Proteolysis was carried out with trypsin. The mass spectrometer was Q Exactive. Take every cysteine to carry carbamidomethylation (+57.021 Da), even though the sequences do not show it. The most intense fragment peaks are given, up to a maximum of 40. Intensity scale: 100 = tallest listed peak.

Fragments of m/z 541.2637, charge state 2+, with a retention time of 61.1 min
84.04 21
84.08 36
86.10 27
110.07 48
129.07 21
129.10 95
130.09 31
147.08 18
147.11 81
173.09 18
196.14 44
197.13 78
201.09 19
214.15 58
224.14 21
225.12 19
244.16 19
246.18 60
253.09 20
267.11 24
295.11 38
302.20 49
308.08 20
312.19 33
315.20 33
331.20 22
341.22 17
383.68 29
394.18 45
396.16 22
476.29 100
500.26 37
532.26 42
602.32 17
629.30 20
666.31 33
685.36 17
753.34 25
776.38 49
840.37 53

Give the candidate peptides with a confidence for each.
1. QLSSGM[Oxidation]SEVK: high

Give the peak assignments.
* 84.04 = E-H2O immonium
* 84.08 = K-NH3 immonium
* 86.10 = L/I immonium
* 129.10 = y1-H2O
* 130.09 = y1-NH3
* 147.11 = y1
* 214.15 = a2
* 224.14 = b2-H2O
* 225.12 = b2-NH3
* 246.18 = y2
* 532.26 = parent-H2O^2+
* 666.31 = y6
* 753.34 = y7
* 776.38 = y8-CH4SO
* 840.37 = y8

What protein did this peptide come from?
Heat shock protein beta-1 (hspb1, A4VAK4), residues 87 to 96.

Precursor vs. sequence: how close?
+0.7 ppm, based on a calculated m/z of 541.2633.

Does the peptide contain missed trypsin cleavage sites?
Missed sites: 0.

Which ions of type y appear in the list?
y1, y2, y6, y7 and y8.